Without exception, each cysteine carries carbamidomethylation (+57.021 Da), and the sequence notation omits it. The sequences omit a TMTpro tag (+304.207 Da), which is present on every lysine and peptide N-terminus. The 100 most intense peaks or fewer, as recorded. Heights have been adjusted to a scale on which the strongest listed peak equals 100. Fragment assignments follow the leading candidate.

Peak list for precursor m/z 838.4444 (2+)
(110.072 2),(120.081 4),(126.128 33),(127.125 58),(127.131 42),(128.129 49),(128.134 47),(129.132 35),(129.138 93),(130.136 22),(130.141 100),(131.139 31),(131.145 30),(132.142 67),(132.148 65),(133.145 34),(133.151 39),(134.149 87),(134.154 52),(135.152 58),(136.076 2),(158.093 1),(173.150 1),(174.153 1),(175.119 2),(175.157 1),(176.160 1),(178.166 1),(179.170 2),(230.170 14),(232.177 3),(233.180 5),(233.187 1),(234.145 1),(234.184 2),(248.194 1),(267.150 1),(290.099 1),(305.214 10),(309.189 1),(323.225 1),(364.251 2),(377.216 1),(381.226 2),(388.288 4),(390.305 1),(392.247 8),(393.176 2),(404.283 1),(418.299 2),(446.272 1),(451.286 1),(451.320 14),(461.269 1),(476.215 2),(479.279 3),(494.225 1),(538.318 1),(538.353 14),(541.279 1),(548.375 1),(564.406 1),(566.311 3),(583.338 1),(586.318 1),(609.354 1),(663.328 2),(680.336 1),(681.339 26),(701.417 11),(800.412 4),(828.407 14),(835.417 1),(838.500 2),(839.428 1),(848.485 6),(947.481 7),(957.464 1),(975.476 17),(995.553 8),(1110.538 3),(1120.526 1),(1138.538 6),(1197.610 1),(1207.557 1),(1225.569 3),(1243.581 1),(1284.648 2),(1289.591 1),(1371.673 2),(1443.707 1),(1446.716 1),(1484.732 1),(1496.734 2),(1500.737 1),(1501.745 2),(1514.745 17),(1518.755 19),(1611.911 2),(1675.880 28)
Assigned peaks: imm F at 120.081, tag reporter at 126.128, tag reporter at 127.125, tag reporter at 127.131, tag reporter at 128.129, tag reporter at 128.134, tag reporter at 129.132, tag reporter at 129.138, tag reporter at 130.136, tag reporter at 130.141, tag reporter at 131.139, tag reporter at 131.145, tag reporter at 132.142, tag reporter at 132.148, tag reporter at 133.145, tag reporter at 133.151, tag reporter at 134.149, tag reporter at 134.154, tag reporter at 135.152, imm Y at 136.076, int(SSD) at 290.099, intact tag at 305.214, a1 at 364.251, b1 at 392.247, a2 at 451.286, y1 at 451.320, b2-H2O at 461.269, b2 at 479.279, a3 at 538.318, y2 at 538.353, b3 at 566.311, b4-H2O at 663.328, b4 at 681.339, y3 at 701.417, a5 at 800.412, b5 at 828.407, y4 at 848.485, a6 at 947.481, b6-H2O at 957.464, b6 at 975.476, y5 at 995.553, a7 at 1110.538, b7-H2O at 1120.526, b7 at 1138.538, y7 at 1197.610, b8-H2O at 1207.557, b8 at 1225.569, y8 at 1284.648, precursor at 1675.880
Best match: SSSDFFYSK
Certainty: secure, 99%
Modified residues: only the fixed ones; Calculated mass: 1674.8750 Da; Precursor error: -0.5 ppm; Explained intensity: 91%; Cleavages seen: 8 of 8; Precursor neutral mass: 1674.874 Da; Residues whose order the peaks leave open: none

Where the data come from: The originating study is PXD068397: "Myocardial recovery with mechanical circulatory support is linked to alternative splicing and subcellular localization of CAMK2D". The sample material stems from Homo sapiens. Proteolytic enzyme: trypsin. Spectrometer: Q Exactive HF-X. Where isotope peaks gave a fragment's charge, it was converted to its singly charged m/z.